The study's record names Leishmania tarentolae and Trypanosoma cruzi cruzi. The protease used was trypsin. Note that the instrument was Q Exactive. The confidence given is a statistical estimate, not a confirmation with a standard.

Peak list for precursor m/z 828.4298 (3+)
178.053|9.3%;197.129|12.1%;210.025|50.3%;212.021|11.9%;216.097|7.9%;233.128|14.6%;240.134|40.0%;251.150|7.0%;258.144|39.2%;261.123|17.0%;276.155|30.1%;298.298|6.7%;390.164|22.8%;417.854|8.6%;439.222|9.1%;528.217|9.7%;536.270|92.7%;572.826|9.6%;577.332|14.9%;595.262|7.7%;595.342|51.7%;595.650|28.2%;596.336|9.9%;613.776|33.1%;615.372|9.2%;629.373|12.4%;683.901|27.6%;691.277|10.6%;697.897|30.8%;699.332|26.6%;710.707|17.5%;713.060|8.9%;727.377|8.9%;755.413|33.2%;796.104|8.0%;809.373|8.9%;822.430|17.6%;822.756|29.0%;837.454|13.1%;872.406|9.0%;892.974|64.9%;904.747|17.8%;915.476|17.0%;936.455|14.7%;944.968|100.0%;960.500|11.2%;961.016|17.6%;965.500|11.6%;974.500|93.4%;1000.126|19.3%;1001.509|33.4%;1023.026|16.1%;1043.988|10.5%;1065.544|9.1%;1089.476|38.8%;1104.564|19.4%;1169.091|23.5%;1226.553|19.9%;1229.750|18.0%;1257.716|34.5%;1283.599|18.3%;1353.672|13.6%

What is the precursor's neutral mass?
Taking the proton mass 1.00728 off the m/z and then multiplying by 3 gives 2482.268 Da.

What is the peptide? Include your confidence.
[Gln->pyro-Glu]-QIEKLPRPQALHDFQYPYEK (0.98)

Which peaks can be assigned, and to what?
ion	m/z
y2	276.155
y3	439.222
y4	536.270
y5	699.332
y8	1089.476
y9	1226.553
y9(2+)	613.776
y15(2+)	944.968
y16(2+)	1001.509
y17(2+)	1065.544
y17(3+)	710.707
b5	595.342
b10(2+)	572.826
b11	1257.716
b11(2+)	629.373
b12(2+)	697.897
b13(2+)	755.413
b15(2+)	892.974
b16(2+)	974.500
b17(2+)	1023.026
b18(2+)	1104.564
b19(2+)	1169.091
y2-H2O	258.144
y6-H2O	809.373
y15-NH3(2+)	936.455
b5-H2O	577.332
b16-H2O(2+)	965.500
a2	197.129
precursor-H2O(3+)	822.430
precursor-NH3(3+)	822.756
internal-YP-CO	233.128
internal-LH	251.150
internal-YP	261.123
internal-PYE	390.164
internal-HDFQ	528.217